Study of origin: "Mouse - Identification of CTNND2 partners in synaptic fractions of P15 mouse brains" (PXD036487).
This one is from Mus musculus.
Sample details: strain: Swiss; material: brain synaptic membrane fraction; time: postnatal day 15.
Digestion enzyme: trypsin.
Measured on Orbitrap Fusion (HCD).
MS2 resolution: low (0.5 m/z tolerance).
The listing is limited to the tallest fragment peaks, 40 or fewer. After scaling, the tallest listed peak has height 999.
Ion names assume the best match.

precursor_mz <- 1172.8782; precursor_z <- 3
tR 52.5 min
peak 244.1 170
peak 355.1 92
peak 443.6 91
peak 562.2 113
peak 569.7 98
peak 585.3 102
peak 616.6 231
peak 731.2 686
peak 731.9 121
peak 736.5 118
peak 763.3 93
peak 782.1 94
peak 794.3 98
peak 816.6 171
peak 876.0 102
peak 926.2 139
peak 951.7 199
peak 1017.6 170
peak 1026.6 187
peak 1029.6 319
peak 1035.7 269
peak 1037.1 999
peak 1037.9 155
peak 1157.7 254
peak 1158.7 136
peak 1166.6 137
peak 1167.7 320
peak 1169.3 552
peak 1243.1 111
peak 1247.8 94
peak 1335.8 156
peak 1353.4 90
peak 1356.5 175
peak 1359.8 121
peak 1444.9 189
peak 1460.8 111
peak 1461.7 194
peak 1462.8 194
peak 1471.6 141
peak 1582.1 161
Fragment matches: 244.1 -> y2 +PK, 616.6 -> y6, 816.6 -> y8 +VT, 1471.6 -> y14, 736.5 -> y14^2, 1037.1 -> y21^2, 585.3 -> b11^2, 1444.9 -> b14 +SST, 1356.5 -> y13-H2O, 1026.6 -> a10
Interpretation: VNRAISNDALDSSTPGSEGSSPDAQEDVTGDSLPK, probability 60%
Measured neutral mass: 3515.613 Da